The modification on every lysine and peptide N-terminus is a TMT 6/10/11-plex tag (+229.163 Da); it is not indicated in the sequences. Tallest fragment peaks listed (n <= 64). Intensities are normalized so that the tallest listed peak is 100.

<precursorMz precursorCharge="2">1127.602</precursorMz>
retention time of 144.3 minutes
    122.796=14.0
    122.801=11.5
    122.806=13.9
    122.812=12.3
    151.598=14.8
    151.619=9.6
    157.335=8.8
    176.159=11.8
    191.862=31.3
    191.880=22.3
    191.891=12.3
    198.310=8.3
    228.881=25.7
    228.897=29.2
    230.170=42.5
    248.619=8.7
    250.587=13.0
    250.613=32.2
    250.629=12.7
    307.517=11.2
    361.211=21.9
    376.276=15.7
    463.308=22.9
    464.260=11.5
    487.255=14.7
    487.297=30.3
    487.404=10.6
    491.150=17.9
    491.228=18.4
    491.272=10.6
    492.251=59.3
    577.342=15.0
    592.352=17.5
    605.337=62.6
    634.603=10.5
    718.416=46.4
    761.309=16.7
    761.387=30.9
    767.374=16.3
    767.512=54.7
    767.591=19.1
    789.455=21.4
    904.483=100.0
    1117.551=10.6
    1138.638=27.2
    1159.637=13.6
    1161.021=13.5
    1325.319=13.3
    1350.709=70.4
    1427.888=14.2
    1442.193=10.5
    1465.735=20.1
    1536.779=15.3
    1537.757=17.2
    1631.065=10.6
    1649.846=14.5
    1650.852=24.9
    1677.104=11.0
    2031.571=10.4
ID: MMILADPDFTGQIESK
Assignment confidence: secure, 99%
Explained intensity: 47% | Bond coverage: 10 of 15 | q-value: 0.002 | Organism: Lacticaseibacillus rhamnosus | Precursor neutral mass: 2253.189 Da | Specificity: one end was not made by the enzyme
Peaks accounted for: 376.276 is y(1)+; 463.308 is y(2)+; 592.352 is y(3)+; 1138.638 is y(8)+; 1350.709 is y(10)+; 1465.735 is y(11)+; 1536.779 is y(12)+; 1649.846 is y(13)+; 361.211 is b(1)+; 492.251 is b(2)+; 605.337 is b(3)+; 718.416 is b(4)+; 789.455 is b(5)+; 904.483 is b(6)+; 464.260 is a(2)+; 577.342 is a(3)+; 230.170 is tag ion; 1650.852 is y(13)+ M+1

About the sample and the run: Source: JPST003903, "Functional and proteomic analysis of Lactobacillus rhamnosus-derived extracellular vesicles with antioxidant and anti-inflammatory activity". Organism: Lacticaseibacillus rhamnosus. Experimental condition: strain: BS-Pro-8 (KCTC 15876BP); material: bacterial vesicles (extracellular vesicles and cell-derived vesicles, pooled); method: TMT 6-plex, nano-LC C18, Orbitrap Exploris 480; tmt channels: extracellular vesicles and cell-derived vesicles. The digesting enzyme was trypsin. MS/MS fragmentation: HCD.